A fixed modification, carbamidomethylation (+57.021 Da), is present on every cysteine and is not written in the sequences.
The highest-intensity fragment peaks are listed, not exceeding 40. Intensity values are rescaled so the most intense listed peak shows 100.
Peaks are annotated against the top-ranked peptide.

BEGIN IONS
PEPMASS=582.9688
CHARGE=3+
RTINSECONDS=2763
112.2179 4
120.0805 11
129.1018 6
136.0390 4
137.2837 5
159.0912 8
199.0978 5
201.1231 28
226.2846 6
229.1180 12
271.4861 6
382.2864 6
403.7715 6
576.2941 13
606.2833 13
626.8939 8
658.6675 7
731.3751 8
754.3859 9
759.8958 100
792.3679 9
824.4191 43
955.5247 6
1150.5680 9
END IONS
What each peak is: imm. F = 120.0805, imm. W = 159.0912, a2 = 201.1231, b2 = 229.1180, y5 = 606.2833, y12(2+) = 731.3751, y13(2+) = 759.8958, y6 = 792.3679, y14(2+) = 824.4191, b9 = 955.5247
Top hit: VEGGVRPLFWSTNER 90%
PTMs: none | Chemical formula: C78H119N23O23 | Mass error: -0.2 ppm | Share of listed intensity explained: 72% | Bonds covered: 5 of 14 | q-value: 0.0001 | Source protein: Zinc finger protein 589 (ZNF589, Q86UQ0) | Protein's organism: Homo sapiens | Neutral mass: 1745.885 Da | Order taken from the database: G4-F9, S11-R15

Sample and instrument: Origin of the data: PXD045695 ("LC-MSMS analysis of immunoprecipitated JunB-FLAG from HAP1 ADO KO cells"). The sample was obtained from Homo sapiens. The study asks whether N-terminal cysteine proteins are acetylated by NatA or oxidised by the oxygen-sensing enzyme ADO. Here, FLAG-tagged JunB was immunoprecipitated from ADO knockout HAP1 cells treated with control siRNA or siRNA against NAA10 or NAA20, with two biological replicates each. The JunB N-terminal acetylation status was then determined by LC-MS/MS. Sample details: strain: HAP1; material: cells; genotype: ADO knockout, transfected with JUNB-FLAG plasmid; health: chronic myelogenous leukemia derived cell line; treatment: non-targeting control siRNA; dose: 25 nM siRNA; medium: IMDM; extract: JUNB-FLAG immunoprecipitation (Flag-Trap), Arg-C digest. Fragmentation: HCD; instrument: Orbitrap Eclipse.